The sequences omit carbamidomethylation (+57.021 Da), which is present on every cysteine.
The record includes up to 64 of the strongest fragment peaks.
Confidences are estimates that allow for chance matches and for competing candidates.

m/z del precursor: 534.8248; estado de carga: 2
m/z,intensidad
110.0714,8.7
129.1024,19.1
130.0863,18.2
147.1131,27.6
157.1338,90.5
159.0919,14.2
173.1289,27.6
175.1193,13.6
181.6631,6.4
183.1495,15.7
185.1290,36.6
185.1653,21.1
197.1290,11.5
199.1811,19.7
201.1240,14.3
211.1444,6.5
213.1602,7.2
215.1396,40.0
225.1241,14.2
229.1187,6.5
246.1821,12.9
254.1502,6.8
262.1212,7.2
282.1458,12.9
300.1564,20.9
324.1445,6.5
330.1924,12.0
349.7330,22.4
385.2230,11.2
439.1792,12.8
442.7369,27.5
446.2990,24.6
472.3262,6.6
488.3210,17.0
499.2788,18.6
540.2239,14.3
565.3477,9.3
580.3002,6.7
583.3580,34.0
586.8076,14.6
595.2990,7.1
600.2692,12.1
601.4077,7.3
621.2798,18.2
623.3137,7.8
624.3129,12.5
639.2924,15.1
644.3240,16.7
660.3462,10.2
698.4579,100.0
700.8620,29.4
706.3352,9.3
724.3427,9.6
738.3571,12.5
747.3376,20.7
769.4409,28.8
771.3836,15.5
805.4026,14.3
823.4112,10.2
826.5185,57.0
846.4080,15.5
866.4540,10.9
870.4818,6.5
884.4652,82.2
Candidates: {"EIGAPLLSLR": 0.99}
Modified residues: none
Calculated monoisotopic mass: 1067.6339 Da
Share of listed intensity explained: 24%
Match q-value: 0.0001
Protein's organism: Mycobacterium tuberculosis
Peak assignments:
mz,ion
175.12,y1
215.14,a2
225.12,b2-H2O
282.15,b3-H2O
300.16,b3
349.73,y6++
488.32,y4
601.41,y5
698.46,y6
826.52,y8
Probably mixed in: ALDWHTVVK (2+), giving y1 147.11, b2 185.13, y2 246.18, y4 446.30, y5 583.36, b6 724.34, y6 769.44, b7 823.41, y7 884.47

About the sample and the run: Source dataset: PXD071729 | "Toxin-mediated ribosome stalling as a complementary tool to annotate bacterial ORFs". The sample was obtained from Mycobacterium tuberculosis H37Rv. Proteolytic enzyme: trypsin. Mass spectrometer used: Orbitrap Eclipse.